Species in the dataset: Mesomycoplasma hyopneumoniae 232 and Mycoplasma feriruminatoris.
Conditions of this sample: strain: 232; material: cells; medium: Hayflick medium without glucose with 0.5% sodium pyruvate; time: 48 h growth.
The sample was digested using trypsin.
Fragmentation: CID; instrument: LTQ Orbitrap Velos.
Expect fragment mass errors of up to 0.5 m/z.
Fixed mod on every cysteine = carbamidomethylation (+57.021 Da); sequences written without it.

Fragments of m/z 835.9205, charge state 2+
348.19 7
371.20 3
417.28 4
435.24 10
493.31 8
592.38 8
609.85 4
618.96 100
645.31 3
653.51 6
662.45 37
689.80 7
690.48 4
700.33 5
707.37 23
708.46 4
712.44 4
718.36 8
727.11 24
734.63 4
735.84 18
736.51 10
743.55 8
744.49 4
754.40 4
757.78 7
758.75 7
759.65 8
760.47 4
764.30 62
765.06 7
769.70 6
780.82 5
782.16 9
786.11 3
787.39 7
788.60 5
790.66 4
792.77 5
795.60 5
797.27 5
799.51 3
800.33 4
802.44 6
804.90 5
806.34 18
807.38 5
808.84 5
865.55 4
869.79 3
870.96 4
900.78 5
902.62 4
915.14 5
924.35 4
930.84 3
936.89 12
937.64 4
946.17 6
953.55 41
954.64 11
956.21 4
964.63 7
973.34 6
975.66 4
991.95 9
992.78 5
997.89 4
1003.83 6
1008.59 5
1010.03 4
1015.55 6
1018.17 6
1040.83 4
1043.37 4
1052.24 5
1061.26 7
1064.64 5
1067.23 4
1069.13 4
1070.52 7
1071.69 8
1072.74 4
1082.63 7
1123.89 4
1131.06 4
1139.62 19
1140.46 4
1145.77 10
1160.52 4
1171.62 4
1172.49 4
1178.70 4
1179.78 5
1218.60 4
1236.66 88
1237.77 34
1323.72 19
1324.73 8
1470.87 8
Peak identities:
y5+ 493.31
y6+ 592.38
y7+ 707.37
y8+ 806.34
y9+ 953.55
y10+ 1082.63
y11+ 1139.62
y12+ 1236.66
y12++ 618.96
y13+ 1323.72
y13++ 662.45
y14+ 1470.87
y14++ 735.84
b3+ 348.19
b4+ 435.24
b7+ 718.36
b8+ 865.55
b9+ 964.63
b11+ 1178.70
y10-H2O+ 1064.64
y12-H2O+ 1218.60
y14-H2O++ 727.11
b4-H2O+ 417.28
b7-H2O+ 700.33
b11-H2O+ 1160.52
y7+ isotope 708.46
y8+ isotope 807.38
y9+ isotope 954.64
y11+ isotope 1140.46
y12+ isotope 1237.77
y13+ isotope 1324.73
Likeliest peptide: SIFSPGEFVDVTGTSK
Match confidence: 99%
Mods: none | Error: +3.9 ppm | Bonds covered: 10 of 15 | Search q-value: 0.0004 | From protein: Large ribosomal subunit protein uL3 (rplC, Q601L5) | Cleavage: one end was not made by the enzyme | Order not shown by the fragments: S1-I2, T12-K16